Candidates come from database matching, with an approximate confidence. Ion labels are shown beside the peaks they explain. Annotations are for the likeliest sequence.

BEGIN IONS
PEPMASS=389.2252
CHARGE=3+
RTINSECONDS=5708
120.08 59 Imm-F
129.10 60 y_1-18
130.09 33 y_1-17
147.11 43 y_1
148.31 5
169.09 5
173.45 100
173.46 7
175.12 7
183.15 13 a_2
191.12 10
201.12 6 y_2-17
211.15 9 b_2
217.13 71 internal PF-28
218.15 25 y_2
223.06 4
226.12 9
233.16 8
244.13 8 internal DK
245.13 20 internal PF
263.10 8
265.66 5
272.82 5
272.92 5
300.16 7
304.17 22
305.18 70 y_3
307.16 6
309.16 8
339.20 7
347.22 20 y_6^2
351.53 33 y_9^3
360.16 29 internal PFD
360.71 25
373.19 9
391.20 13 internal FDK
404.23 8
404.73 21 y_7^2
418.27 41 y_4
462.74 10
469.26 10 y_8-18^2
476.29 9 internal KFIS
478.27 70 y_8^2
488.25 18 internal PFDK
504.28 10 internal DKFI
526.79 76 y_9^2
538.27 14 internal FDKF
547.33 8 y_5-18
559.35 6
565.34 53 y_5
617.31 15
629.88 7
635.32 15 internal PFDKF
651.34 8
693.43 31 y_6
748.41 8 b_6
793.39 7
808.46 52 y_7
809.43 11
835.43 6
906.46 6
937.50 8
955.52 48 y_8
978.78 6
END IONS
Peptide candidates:
1) LPFDKFISAK: 99%
Modified residues: none
Molecular formula: C57H88N12O14
Theoretical neutral mass: 1164.6543 Da
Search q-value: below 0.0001
Observed mass: 1164.654 Da
Order not fixed by the main ion series: none

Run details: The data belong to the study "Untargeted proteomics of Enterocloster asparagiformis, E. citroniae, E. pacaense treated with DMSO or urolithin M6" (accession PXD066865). Recorded for this sample: material: cell lysate; treatment: vehicle (DMSO); time: 4 h. Proteolytic enzyme: trypsin. The experiment used Orbitrap Fusion as its mass spectrometer.